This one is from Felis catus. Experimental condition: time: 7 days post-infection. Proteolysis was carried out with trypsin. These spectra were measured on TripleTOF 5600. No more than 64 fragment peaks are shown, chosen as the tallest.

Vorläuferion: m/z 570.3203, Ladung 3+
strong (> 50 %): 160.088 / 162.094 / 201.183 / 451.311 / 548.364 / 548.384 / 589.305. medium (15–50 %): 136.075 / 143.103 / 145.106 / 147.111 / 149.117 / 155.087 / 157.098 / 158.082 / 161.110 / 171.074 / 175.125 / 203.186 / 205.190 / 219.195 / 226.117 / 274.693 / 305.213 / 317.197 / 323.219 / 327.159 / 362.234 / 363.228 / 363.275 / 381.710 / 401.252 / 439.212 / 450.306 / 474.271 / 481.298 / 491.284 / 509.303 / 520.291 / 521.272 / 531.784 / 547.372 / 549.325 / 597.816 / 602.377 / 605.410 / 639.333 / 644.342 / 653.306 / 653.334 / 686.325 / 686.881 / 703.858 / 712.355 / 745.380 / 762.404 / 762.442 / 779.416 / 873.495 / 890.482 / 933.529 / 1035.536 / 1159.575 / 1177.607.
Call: [iTRAQ8plex]-NITEDHFPK[iTRAQ8plex]
P(correct): 85%
PTMs: an iTRAQ 8-plex tag on the N-terminus and an iTRAQ 8-plex tag on K9
Molecular formula: C63[13C]14H121N19[15N]2O22
Precursor mass error: -0.9 ppm
Intensity explained: 21%
Bonds covered: 4 of 8
Protein: C2H2-type domain-containing protein (DZIP1, A0ABI7Y1K1)
Protein positions: 661-669
Organism: Felis catus
Precursor neutral mass: 1707.939 Da
Stretches of unproven order: N1-I2, T3-E4, D5-F7
Annotated peaks: y2++ = 274.693 | cleaved tag = 305.213 | y1 = 451.311 | y5++ = 474.271 | y2 = 548.364 | y7++ = 589.305 | b4 = 762.442 | y7-H2O = 1159.575 | y7 = 1177.607